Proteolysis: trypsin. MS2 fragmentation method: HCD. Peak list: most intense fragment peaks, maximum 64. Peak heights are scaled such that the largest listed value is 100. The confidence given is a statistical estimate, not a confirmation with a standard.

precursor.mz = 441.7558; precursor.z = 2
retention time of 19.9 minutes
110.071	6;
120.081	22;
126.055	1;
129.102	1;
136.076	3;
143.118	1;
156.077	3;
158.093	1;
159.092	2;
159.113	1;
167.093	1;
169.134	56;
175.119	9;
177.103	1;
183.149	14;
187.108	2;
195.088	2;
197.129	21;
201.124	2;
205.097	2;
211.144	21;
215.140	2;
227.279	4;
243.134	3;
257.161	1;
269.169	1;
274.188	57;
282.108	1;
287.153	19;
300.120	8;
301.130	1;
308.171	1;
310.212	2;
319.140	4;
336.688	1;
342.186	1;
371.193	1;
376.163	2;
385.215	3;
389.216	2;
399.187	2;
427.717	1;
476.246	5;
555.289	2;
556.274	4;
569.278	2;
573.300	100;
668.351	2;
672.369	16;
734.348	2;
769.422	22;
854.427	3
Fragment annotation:
- y1-NH3, 158.093
- int. PV-CO, 169.134
- y1, 175.119
- a2, 183.149
- int. PV, 197.129
- b2, 211.144
- y2-NH3, 257.161
- y2, 274.188
- int. PSD-H2O, 282.108
- y5²⁺, 287.153
- int. PSD, 300.120
- b3, 310.212
- y6²⁺, 336.688
- y7²⁺, 385.215
- y3, 389.216
- int. VPSD, 399.187
- y4, 476.246
- y5-H2O, 555.289
- y5-NH3, 556.274
- y5, 573.300
- y6, 672.369
- y7, 769.422
Hits:
1. IPVPSDVR [very high, 99%]
Modifications: none
Molecular formula: C39H67N11O12
Bond coverage: 7 of 7
Observed mass: 881.497 Da
Specificity: one end was not made by the enzyme
Residues the ladder does not order: none